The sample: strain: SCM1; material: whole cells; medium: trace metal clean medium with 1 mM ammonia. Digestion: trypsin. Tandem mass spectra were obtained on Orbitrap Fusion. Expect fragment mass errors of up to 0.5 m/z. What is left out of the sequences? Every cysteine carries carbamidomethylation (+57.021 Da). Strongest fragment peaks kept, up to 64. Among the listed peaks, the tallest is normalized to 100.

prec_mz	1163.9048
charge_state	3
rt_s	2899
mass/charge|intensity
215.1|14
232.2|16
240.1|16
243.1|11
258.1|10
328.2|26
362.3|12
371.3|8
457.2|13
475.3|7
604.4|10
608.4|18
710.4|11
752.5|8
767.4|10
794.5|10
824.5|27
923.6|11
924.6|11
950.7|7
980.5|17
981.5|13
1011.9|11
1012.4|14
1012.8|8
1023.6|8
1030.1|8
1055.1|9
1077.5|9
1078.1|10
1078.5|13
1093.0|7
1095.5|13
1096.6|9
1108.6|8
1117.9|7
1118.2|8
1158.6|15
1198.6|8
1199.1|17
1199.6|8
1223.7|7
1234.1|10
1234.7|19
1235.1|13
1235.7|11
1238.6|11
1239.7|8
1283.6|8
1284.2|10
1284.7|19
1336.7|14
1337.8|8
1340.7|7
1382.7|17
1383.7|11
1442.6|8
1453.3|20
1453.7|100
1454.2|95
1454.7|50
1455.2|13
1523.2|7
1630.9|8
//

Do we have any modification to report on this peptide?
No, none to report.

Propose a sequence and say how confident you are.
1. DVIEKPEIVAGGGAPESFAASQLKDWADNFDGR, firm

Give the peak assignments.
b3 (328.2) | y28 2+ (1453.3) | y5 (608.4) | y8 (980.5) | y2 (232.2) | b14 or y11 (1336.7) | b2 (215.1) | y9 (1095.5) | b4 (457.2) | y8 isotope (981.5) | y9-NH3 (1078.5) | y6 2+ (362.3) | y29 3+ (1011.9) | b8 (924.6) | y24 2+ (1234.1) | y7 or b7-NH3 (794.5) | y30 3+ (1055.1) | y9 isotope (1096.6) | y25 2+ (1283.6) | y23 2+ or b24 2+ (1198.6) | b9 (1023.6) | y10 (1223.7)

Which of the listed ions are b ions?
b2, b3, b4, b8 and b9.